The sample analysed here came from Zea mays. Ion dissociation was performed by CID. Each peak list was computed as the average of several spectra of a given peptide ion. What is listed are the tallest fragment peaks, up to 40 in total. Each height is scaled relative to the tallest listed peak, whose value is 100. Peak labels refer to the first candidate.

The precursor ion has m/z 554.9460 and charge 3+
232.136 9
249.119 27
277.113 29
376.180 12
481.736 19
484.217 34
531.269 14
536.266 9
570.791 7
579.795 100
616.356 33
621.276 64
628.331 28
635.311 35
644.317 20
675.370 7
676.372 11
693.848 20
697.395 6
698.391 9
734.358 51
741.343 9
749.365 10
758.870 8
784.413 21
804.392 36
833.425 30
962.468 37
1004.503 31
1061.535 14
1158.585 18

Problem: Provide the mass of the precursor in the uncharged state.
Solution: Neutral mass = 3 × (m/z − 1.00728) = 1661.816 Da.

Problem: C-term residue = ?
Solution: Arginine, R.

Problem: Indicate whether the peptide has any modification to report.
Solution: No reportable modification.

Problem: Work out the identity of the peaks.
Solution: 232.136 [y2]; 484.217 [y4]; 621.276 [y5]; 734.358 [y6]; 833.425 [y7]; 962.468 [y8]; 481.736 [y8^2]; 1061.535 [y9]; 531.269 [y9^2]; 1158.585 [y10]; 579.795 [y10^2]; 644.317 [y11^2]; 693.848 [y12^2]; 277.113 [b2]; 376.180 [b3]; 570.791 [y10-18^2]; 635.311 [y11-18^2]; 749.365 [y13-18^2]; 249.119 [a2]; 675.370 [internal PVEVIH]

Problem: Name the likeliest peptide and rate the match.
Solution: {"FEVEPVEVIHHDGR": 0.99}

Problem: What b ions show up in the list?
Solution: b2 and b3.

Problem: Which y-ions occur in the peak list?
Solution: y2, y4, y5, y6, y7, y8, y9, y10, y11 and y12.

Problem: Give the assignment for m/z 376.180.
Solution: At m/z 376.180 the ion is b3, which denotes the first 3 residues (FEV), charge 1+.